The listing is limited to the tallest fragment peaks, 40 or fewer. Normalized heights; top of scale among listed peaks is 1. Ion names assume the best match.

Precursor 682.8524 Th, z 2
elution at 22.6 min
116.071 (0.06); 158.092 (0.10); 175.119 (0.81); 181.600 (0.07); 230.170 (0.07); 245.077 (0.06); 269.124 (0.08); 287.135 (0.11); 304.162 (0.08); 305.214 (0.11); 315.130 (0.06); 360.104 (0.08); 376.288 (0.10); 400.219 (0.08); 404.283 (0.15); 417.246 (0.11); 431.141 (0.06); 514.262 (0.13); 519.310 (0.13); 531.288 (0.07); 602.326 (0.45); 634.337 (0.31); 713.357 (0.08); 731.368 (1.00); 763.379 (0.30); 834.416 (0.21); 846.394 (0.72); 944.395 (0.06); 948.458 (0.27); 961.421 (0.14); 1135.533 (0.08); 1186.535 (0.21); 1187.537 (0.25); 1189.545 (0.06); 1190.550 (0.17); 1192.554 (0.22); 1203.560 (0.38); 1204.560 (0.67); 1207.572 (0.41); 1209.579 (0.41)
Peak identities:
175.12	y1
304.16	y2
417.25	y3
531.29	y4
602.33	y5
731.37	y6
846.39	y7
961.42	y8
404.28	b1
519.31	b2
634.34	b3
763.38	b4
834.42	b5
948.46	b6
158.09	y1-NH3
287.14	y2-NH3
400.22	y3-NH3
514.26	y4-NH3
713.36	y6-H2O
944.40	y8-NH3
376.29	a1
245.08	DE internal
315.13	EAN internal
360.10	DDE internal
431.14	DDEA internal
305.21	tag ion
Suggested sequence: [TMTpro]-VDDEANLER
Match confidence: confident, 99%
Chemical formula: C50[13C]7H94N14[15N]2O22
Explained intensity: 65%
Bond coverage: 8 of 8
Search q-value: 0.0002
From protein: All-trans-retinol dehydrogenase [NAD(+)] ADH4 (Adh4, Q9QYY9)
Observed mass: 1363.690 Da
Order not fixed by the main ion series: none

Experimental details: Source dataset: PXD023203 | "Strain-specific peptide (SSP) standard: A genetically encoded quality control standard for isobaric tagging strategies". The origin of the sample is Mus musculus. Recorded for this sample: material: liver; mixed channels: liver from 8 mouse strains (129S1/SvImJ, A/J, C57BL/6J, CAST/EiJ, NOD/ShiLtJ, NZO/HlLtJ, PWK/PhJ, WSB/EiJ). The digesting enzyme was trypsin. Instrument: Orbitrap Eclipse (fragmentation by HCD).